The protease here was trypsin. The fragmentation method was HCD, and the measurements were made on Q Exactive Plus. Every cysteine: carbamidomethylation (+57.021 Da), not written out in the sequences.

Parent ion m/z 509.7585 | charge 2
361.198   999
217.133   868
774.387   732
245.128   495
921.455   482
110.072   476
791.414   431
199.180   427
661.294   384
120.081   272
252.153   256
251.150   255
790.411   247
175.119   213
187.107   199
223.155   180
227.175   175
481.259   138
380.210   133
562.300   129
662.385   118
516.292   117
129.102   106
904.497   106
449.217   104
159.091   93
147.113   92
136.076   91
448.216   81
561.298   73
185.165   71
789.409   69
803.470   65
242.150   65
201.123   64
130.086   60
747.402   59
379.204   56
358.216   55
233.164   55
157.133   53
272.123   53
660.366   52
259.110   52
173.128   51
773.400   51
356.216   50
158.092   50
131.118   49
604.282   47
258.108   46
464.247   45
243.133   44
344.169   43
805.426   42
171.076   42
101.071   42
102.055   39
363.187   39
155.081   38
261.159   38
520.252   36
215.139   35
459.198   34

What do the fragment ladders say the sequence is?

Converting the precursor at m/z 509.7585 (2+) to neutral mass gives 1017.502 Da.

y-ion ladder, read starting at the C-terminus, from H2O plus a proton (19.018):
y1 175.119: +156.101 = R
y2 361.198: +186.079 = W
y4 604.282: +243.084 = a gap consistent with D + Q, or E + N, or G + W
y6 774.387: +170.105 = a gap consistent with A + V, or G + L/I
y7 921.455: +147.068 = F
Spacing between the final y ion and MH+: 97.05 = P

Here is the b series, read from the N-terminus and starting from a proton (1.007):
b2 245.128: +244.121 = a gap consistent with F + P, or L/I + M
b3 358.216: +113.088 = L/I

Across the two ladders, b 358.216 to the complement of y 604.282: 57.02 = G

Partial sequence: PFLG<gap 243.084>WR. Mass does not tell L from I, so L stands for either.

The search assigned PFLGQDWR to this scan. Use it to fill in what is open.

Gap 243.084 -> QD (243.086)
Whole peptide: calculated 1017.503 Da, measured 1017.502.

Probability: 0.99
Annotated peaks: y1+ +R = 175.119 | y2+ +W = 361.198 | y4+ +QD = 604.282 | y6+ +LG = 774.387 | y7+ +F = 921.455 | b2+ +PF = 245.128 | b3+ +L = 358.216 | y1-NH3+ = 158.092 | y2-NH3+ = 344.169 | y3-NH3+ = 459.198 | a2+ = 217.133 | internal-FL-CO = 233.164 | internal-FL = 261.159 | immonium Q = 101.071 | immonium F = 120.081 | immonium W = 159.091
Likely co-fragmented peptide: LLEVLSGER/2 at m/z 508.29, with b2+ = 227.175 | b3+ = 356.216 | y4+ = 448.216 | y5+ = 561.298 | y6+ = 660.366 | y7+ = 789.409